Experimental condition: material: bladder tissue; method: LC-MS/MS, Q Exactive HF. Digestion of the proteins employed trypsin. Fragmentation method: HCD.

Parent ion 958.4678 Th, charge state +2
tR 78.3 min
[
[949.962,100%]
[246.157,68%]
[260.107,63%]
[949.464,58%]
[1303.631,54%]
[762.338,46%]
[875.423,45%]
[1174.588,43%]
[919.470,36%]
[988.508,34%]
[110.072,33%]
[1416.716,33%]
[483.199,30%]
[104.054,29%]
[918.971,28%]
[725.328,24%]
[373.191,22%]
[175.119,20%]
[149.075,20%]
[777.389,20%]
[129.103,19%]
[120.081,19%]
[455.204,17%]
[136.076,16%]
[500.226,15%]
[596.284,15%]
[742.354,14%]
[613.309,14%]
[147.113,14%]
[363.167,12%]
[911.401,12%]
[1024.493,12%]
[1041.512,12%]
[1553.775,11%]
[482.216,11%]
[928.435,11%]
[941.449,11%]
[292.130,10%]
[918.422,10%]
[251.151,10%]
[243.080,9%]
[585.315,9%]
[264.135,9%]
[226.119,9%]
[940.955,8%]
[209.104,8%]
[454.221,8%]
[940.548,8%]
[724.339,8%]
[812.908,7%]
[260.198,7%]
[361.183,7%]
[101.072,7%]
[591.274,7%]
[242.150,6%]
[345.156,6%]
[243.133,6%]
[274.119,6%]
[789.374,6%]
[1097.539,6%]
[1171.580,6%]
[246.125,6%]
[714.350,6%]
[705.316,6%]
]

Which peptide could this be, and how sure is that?
QYAHLEWLLGNTEDAR - 99%

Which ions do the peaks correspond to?
101.072 [a1], 110.072 [imm(H)], 136.076 [imm(Y)], 175.119 [y1], 209.104 [internal AH], 243.133 [internal LE], 246.157 [y2], 251.151 [internal HL], 264.135 [a2], 274.119 [b2-H2O], 292.130 [b2], 345.156 [b3-H2O], 361.183 [y3], 363.167 [b3], 482.216 [b4-H2O], 483.199 [b4-NH3], 500.226 [b4], 585.315 [a5], 591.274 [y5], 596.284 [b5-NH3], 613.309 [b5], 705.316 [y6], 724.339 [b6-H2O], 725.328 [b6-NH3], 742.354 [b6], 762.338 [y7], 777.389 [y13++], 812.908 [y14++], 875.423 [y8], 911.401 [b7-NH3], 928.435 [b7], 949.464 [prec-H2O++], 949.962 [prec-NH3++], 988.508 [y9], 1024.493 [b8-NH3], 1041.512 [b8], 1174.588 [y10], 1303.631 [y11], 1416.716 [y12], 1553.775 [y13]